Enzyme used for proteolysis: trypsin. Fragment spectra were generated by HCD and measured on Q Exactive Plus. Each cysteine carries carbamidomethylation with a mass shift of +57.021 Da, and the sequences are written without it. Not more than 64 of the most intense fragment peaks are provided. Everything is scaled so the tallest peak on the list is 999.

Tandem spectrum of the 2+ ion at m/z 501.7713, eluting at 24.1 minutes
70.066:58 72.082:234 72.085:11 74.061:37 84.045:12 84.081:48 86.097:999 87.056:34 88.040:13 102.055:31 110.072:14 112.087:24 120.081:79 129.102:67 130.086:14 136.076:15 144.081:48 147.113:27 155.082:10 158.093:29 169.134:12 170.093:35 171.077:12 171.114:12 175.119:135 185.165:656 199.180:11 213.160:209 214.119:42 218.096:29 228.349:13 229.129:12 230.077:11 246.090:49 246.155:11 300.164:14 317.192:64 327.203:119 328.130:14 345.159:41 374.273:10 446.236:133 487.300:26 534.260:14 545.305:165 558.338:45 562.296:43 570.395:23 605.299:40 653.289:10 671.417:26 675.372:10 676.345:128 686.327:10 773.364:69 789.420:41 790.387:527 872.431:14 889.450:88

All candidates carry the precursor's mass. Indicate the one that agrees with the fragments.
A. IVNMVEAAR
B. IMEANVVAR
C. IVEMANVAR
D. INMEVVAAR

A; IVNMVEAAR.

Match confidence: probable, 90%
Interpreted peaks: 72.08 (immonium V), 84.05 (immonium E-H2O), 86.10 (immonium L/I), 87.06 (immonium N), 102.06 (immonium E), 112.09 (immonium R-NH3), 158.09 (y1-NH3+), 175.12 (y1+), 185.17 (a2+), 213.16 (b2+), 214.12 (internal VN), 218.10 (internal NM-CO), 229.13 (y2-NH3+), 246.09 (internal NM), 246.16 (y2+), 300.16 (y3-NH3+), 317.19 (y3+), 327.20 (b3+), 345.16 (internal VNM), 446.24 (y4+), 545.31 (y5+), 676.35 (y6+), 773.36 (y7-NH3+), 790.39 (y7+), 872.43 (y8-NH3+), 889.45 (y8+)